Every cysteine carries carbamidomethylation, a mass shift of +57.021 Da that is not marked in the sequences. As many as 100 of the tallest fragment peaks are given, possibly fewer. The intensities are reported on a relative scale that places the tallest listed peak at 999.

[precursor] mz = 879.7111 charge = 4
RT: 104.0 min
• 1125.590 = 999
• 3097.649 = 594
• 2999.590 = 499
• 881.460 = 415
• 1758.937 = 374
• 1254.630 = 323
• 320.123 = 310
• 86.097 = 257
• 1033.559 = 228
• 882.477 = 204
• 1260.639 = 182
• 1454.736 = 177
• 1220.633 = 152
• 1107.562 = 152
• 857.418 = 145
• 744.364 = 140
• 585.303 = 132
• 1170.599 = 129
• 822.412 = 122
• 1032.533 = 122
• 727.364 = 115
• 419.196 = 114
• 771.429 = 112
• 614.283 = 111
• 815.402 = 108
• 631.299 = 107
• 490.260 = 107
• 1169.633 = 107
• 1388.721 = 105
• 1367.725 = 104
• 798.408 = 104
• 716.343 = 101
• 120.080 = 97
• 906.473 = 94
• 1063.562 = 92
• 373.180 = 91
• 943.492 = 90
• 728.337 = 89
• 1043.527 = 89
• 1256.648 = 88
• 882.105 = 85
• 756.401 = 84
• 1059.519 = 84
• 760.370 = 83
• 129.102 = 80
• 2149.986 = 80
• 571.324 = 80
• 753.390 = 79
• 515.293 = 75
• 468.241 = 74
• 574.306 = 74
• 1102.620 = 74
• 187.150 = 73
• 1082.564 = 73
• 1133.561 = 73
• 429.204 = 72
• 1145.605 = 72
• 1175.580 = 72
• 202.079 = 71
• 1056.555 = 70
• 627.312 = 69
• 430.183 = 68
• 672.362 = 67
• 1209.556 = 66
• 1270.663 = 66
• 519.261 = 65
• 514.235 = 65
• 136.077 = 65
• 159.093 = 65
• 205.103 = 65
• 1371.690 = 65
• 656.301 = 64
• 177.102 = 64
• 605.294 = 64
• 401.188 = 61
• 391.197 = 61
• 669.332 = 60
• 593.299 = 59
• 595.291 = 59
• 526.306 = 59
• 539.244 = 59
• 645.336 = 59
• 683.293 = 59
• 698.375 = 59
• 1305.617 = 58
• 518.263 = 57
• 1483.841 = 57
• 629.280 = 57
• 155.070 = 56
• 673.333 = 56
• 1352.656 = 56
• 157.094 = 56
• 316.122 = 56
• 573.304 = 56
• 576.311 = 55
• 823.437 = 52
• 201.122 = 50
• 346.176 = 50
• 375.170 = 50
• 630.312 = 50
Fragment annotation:
y8	760.370
y11 +SGK	1032.533
y12 +I	1145.605
y12++	573.304
y13 +D	1260.639
y14 +Q	1388.721
y30	3097.649
b3 +GFD	320.123
b4 +V	419.196
b5 +V	518.263
b6 +S	605.294
b30+++	1043.527
y1-H2O	129.102
y14-NH3	1371.690
b4-H2O	401.188
a2	177.102
a4	391.197
imm(L/I)	86.097
imm(F)	120.080
Best candidate: GFDVVSGGTENHLFLLSLIKQDISGKDADAALGK
P(correct): 0.90
PTMs: none
Error: -4.4 ppm
Matched intensity: 22%
Bonds covered: 10 of 33
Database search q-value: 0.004
Measured neutral mass: 3514.815 Da

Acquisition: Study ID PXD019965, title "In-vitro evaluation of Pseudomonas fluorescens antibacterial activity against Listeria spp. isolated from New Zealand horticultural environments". The specimen is from Pseudomonas fluorescens. Sample conditions: material: cells; medium: BHI broth; time: 24 h growth; extract: whole-cell lysate, tryptic digest. The digestion used trypsin. Recorded on TripleTOF 6600.